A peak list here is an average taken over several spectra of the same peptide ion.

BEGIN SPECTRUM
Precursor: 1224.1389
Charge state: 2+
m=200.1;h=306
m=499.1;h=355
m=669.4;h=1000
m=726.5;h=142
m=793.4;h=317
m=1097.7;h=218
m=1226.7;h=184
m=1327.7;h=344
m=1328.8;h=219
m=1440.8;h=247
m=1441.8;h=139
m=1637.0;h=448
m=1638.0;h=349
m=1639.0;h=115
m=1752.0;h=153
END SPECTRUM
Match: QALYGYDPVLTEADLEPNIVVK
Confidence: good
Competing matches: n/a
Mods: none
Molecular formula: C112H175N25O36
Share of listed intensity explained: 87%
Cleavages seen: 8 of 21
Stretches of unproven order: Q1-A2, L3-Y6, P8-V9, A13-E16, P17-K22
Peak labels:
669.4	y6
1097.7	y10
1226.7	y11 +E
1327.7	y12 +T
1440.8	y13 +L
1637.0	y15 +PV
1752.0	y16 +D
200.1	b2 +QA
793.4	b7-18
1328.8	y12 isotope
1441.8	y13 isotope
1638.0	y15 isotope

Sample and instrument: The analysed material came from Zea mays. Fragmented using HCD. Fragment tolerance: 0.5 m/z.